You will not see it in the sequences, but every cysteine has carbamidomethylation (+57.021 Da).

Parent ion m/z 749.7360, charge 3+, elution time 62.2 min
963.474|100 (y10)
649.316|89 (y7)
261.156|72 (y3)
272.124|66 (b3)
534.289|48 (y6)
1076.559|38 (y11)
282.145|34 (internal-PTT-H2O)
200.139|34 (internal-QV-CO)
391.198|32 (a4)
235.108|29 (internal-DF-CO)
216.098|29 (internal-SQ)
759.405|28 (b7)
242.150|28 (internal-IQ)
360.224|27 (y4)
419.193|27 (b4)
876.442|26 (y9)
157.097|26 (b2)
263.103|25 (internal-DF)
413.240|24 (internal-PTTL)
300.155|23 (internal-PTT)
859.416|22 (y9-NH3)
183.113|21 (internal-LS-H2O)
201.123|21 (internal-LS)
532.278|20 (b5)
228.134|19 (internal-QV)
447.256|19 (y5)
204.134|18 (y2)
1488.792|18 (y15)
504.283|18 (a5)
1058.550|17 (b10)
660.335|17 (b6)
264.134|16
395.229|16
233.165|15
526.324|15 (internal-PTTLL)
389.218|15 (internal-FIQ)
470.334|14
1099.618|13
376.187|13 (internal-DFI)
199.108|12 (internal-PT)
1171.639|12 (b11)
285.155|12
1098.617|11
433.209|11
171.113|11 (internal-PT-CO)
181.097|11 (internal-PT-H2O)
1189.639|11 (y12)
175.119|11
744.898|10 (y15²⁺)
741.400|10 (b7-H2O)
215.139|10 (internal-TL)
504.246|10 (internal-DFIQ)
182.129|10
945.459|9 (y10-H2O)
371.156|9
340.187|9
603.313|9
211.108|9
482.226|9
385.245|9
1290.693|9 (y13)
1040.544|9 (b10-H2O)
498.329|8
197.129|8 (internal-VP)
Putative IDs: {"GVDFIQVPTTLLSQVDSSVGGK": "very strong"}
Modifications: none
Elemental formula: C99H163N25O34
Calculated monoisotopic mass: 2246.1794 Da
Mass error: +3.0 ppm
Cleavages seen: 17 of 21
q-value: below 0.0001
Protein: 3-dehydroquinate synthase (aroB, B6EM44)
Location: 122-143

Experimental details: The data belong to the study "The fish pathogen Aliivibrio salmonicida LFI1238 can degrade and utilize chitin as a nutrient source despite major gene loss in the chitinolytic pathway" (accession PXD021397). The biological source of the sample is Aliivibrio salmonicida LFI1238. For digestion, trypsin was used. Measured on Q Exactive (HCD).